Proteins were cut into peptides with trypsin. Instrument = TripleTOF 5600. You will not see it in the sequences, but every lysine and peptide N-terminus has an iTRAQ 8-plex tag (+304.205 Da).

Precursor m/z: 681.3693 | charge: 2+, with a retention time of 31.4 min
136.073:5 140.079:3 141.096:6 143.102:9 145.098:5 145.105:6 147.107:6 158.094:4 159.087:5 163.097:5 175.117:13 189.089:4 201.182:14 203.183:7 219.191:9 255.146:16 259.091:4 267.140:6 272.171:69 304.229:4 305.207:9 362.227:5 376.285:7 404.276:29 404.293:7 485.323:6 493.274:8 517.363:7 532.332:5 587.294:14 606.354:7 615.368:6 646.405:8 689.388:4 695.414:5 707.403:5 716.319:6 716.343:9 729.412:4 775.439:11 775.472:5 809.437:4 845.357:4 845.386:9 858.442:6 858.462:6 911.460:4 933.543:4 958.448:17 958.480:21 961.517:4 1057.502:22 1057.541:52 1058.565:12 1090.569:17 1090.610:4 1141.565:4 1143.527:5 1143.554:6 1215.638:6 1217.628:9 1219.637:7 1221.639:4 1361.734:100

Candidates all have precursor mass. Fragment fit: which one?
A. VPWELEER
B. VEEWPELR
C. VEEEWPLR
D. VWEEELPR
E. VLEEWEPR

Answer: E

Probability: 0.99
Annotated peaks:
158.094 → y1-NH3
175.117 → y1
255.146 → y2-NH3
272.171 → y2
376.285 → a1
404.276 → b1
517.363 → b2
587.294 → y4
646.405 → b3
716.343 → y5
775.439 → b4
845.386 → y6
958.448 → y7
961.517 → b5
1090.569 → b6
1361.734 → prec